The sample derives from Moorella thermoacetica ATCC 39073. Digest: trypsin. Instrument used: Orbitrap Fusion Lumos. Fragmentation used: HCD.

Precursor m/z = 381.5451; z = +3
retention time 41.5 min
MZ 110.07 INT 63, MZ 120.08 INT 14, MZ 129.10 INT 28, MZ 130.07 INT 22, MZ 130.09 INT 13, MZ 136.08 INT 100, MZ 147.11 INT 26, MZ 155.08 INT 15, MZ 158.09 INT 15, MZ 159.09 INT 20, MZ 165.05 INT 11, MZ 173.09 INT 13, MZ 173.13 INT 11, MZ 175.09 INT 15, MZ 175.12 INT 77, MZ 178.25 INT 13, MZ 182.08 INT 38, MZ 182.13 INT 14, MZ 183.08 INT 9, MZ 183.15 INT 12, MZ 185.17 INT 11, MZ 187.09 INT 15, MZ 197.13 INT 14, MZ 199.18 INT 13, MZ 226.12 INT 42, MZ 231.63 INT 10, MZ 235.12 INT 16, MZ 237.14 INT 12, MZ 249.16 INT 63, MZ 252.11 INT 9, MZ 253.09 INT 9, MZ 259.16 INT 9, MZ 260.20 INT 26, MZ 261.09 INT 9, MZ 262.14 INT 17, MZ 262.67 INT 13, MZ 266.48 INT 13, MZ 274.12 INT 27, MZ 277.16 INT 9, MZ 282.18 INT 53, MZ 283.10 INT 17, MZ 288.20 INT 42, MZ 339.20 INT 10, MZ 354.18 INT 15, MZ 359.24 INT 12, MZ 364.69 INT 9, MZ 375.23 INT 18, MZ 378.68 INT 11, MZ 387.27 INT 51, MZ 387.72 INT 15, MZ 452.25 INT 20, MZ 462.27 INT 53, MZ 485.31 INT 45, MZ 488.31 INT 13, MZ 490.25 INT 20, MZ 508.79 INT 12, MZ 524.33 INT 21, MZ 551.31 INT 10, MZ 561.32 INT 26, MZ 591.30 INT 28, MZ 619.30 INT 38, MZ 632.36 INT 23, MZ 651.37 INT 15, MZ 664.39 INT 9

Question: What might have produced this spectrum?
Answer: RFWEHVLR (0.99)

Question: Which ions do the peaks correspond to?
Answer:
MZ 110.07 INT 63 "imm H", MZ 120.08 INT 14 "imm F", MZ 129.10 INT 28 "n/a", MZ 130.07 INT 22 "n/a", MZ 130.09 INT 13 "n/a", MZ 136.08 INT 100 "n/a", MZ 147.11 INT 26 "n/a", MZ 155.08 INT 15 "n/a", MZ 158.09 INT 15 "y1-NH3", MZ 159.09 INT 20 "imm W", MZ 165.05 INT 11 "n/a", MZ 173.09 INT 13 "n/a", MZ 173.13 INT 11 "n/a", MZ 175.09 INT 15 "n/a", MZ 175.12 INT 77 "y1", MZ 178.25 INT 13 "n/a", MZ 182.08 INT 38 "n/a", MZ 182.13 INT 14 "n/a", MZ 183.08 INT 9 "n/a", MZ 183.15 INT 12 "n/a", MZ 185.17 INT 11 "n/a", MZ 187.09 INT 15 "n/a", MZ 197.13 INT 14 "n/a", MZ 199.18 INT 13 "n/a", MZ 226.12 INT 42 "n/a", MZ 231.63 INT 10 "n/a", MZ 235.12 INT 16 "n/a", MZ 237.14 INT 12 "n/a", MZ 249.16 INT 63 "n/a", MZ 252.11 INT 9 "n/a", MZ 253.09 INT 9 "n/a", MZ 259.16 INT 9 "n/a", MZ 260.20 INT 26 "n/a", MZ 261.09 INT 9 "n/a", MZ 262.14 INT 17 "n/a", MZ 262.67 INT 13 "y4++", MZ 266.48 INT 13 "n/a", MZ 274.12 INT 27 "n/a", MZ 277.16 INT 9 "n/a", MZ 282.18 INT 53 "n/a", MZ 283.10 INT 17 "n/a", MZ 288.20 INT 42 "y2", MZ 339.20 INT 10 "n/a", MZ 354.18 INT 15 "n/a", MZ 359.24 INT 12 "n/a", MZ 364.69 INT 9 "n/a", MZ 375.23 INT 18 "n/a", MZ 378.68 INT 11 "b5++", MZ 387.27 INT 51 "y3", MZ 387.72 INT 15 "n/a", MZ 452.25 INT 20 "n/a", MZ 462.27 INT 53 "a3", MZ 485.31 INT 45 "n/a", MZ 488.31 INT 13 "n/a", MZ 490.25 INT 20 "b3", MZ 508.79 INT 12 "n/a", MZ 524.33 INT 21 "y4", MZ 551.31 INT 10 "n/a", MZ 561.32 INT 26 "n/a", MZ 591.30 INT 28 "a4", MZ 619.30 INT 38 "b4", MZ 632.36 INT 23 "n/a", MZ 651.37 INT 15 "n/a", MZ 664.39 INT 9 "n/a"